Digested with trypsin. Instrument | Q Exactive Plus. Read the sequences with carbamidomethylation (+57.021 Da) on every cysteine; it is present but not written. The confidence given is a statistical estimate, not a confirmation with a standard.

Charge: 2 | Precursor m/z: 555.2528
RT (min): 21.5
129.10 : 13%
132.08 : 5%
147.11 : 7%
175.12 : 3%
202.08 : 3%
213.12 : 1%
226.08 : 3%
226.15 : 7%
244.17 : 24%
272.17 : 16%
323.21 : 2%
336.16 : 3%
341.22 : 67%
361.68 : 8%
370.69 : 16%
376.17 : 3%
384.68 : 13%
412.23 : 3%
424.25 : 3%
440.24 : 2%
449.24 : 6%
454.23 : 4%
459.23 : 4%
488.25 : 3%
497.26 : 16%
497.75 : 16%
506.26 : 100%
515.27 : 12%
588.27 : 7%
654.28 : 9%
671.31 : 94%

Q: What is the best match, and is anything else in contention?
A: NSTRET(ph)PPK (very strong)

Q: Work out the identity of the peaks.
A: 147.11 y1 +K | 244.17 y2 +P | 341.22 y3 +P | 202.08 b2 +NS | 459.23 b4 +TR | 588.27 b5 +E | 129.10 y1-H2O | 226.15 y2-H2O | 323.21 y3-H2O | 424.25 y4-H3PO4 | 449.24 y8-H3PO4^2+ | 671.31 b6-H3PO4 | 336.16 b6-H3PO4^2+ | 384.68 b7-H3PO4^2+ | 506.26 p-H3PO4^2+

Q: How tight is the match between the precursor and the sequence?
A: Since the calculated m/z is 555.2530, the error works out to -0.3 ppm.